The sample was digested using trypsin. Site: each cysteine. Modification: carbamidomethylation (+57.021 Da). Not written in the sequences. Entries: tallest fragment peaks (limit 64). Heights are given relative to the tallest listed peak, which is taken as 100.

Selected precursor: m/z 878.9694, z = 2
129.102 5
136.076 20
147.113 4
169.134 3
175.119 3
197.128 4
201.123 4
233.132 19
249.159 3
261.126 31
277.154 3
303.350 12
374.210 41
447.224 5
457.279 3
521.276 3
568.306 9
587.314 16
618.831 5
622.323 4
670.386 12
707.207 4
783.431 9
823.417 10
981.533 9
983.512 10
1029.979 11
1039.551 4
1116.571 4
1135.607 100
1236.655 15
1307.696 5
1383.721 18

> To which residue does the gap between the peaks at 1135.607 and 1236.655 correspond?
The residue mass of threonine (T) is 101.048, which matches the gap of 101.048.

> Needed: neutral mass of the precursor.
Result 1755.924 Da; calc: (m/z − 1.00728) × 2.

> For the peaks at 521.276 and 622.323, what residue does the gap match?
Between the peaks lies a gap of 101.047, matching threonine (T), for which the residue mass is 101.048.

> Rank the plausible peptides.
M[Oxidation]LLFTPGPTPVPESVR (confident, 99%)

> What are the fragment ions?
* 175.119 = y1
* 197.128 = b2-CH4SO
* 233.132 = a2
* 261.126 = b2
* 374.210 = b3
* 457.279 = b4-CH4SO
* 521.276 = b4
* 568.306 = y11++
* 587.314 = y5
* 618.831 = y12++
* 622.323 = b5
* 783.431 = y7
* 981.533 = y9
* 1135.607 = y11
* 1236.655 = y12
* 1383.721 = y13

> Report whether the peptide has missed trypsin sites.
Zero.

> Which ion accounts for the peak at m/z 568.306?
The ion y11++ accounts for m/z 568.306: the last 11 residues (PGPTPVPESVR), charge 2+.

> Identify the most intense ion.
The peak at m/z 1135.607 is the ion y11, which here means the last 11 residues (PGPTPVPESVR), charge 1+.

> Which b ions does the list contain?
b2, b3, b4 and b5.